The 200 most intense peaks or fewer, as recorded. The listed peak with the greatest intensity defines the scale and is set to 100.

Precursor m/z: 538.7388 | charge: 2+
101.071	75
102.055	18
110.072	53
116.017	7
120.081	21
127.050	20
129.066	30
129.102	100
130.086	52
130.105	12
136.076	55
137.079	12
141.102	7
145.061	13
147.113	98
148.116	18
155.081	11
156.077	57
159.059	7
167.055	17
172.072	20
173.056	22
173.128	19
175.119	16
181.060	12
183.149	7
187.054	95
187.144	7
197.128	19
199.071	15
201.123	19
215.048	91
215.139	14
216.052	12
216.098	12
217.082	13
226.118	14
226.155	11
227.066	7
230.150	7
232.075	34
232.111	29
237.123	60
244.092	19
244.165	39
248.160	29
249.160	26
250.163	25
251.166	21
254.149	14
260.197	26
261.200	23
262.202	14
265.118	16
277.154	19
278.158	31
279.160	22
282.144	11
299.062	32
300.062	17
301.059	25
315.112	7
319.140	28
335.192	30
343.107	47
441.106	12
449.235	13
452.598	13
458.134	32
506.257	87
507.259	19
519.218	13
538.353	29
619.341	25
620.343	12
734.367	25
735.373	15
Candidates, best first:
- C(pyrocam)AQDLGNSTK: fair
Neutral mass: 1075.463 Da
What each peak is: y1 +K (147.113), y2 +T (248.160), y3 +S (335.192), y4 +N (449.235), y5 +G (506.257), y6 +L (619.341), y7 +D (734.367), b2 +C(pyrocam)A (215.048), b3 +Q (343.107), b4 +D (458.134), y1-H2O (129.102), y1-NH3 (130.086), y2-H2O (230.150), b4-NH3 (441.106), a1 (116.017), a2 (187.054), a3 (315.112), imm. Q (101.071), y1-H2O isotope (130.105), y1 isotope (148.116), b2 isotope (216.052), y5 isotope (507.259), y6 isotope (620.343), y7 isotope (735.373)

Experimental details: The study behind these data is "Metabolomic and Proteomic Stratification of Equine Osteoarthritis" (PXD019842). The sample comes from Equus caballus. Sample conditions: material: synovial fluid; extract: ProteoMiner depleted. Proteins were cut into peptides with trypsin. Spectrometer: Q Exactive.